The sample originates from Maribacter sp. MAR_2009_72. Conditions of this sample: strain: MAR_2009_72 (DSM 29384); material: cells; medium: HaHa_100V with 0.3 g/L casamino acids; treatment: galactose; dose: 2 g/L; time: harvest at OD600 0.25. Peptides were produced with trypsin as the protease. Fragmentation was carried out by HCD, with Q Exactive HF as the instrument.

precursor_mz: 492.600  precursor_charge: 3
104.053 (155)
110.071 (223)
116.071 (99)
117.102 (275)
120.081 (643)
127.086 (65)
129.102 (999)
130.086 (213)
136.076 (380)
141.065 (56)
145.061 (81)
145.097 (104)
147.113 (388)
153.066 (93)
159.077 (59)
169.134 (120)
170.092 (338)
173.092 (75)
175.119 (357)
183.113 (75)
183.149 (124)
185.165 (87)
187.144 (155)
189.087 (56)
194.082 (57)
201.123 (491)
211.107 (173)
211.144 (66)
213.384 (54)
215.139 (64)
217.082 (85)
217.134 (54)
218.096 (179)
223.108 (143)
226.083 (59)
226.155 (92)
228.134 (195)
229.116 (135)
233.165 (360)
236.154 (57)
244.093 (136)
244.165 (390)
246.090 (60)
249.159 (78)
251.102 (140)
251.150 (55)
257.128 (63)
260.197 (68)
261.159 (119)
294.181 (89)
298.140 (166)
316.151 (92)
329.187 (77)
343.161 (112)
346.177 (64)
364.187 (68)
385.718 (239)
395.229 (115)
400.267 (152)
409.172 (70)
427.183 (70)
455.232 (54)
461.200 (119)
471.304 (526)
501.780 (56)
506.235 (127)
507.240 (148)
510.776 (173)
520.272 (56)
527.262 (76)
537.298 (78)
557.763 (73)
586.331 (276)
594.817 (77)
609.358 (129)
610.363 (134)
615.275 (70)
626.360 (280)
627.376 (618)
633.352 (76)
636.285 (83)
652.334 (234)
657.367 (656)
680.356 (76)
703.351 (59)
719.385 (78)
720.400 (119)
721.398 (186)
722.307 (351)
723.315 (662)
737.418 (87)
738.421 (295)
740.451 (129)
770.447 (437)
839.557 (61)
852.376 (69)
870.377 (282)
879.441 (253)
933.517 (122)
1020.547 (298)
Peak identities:
mz,ion
136.076,Y immonium
175.119,y(1)
211.107,b(2)-NH3
228.134,b(2)
236.154,y(4)^2
298.140,internal DIS-H2O
316.151,internal DIS
329.187,y(6)^2
343.161,b(3)
346.177,internal ISY-H2O
364.187,internal ISY
400.267,y(3)
471.304,y(4)
510.776,y(9)^2
586.331,y(5)
657.367,y(6)
770.447,y(7)
933.517,y(8)
1020.547,y(9)
Candidate peptides:
  VQDISYIADAPKR: 99%
Modified residues: none; Elemental formula: C65H106N18O21; Calculated monoisotopic mass: 1474.7780 Da; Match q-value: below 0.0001; Observed mass: 1474.778 Da; Order not fixed by the main ion series: V1-Q2, P11-K12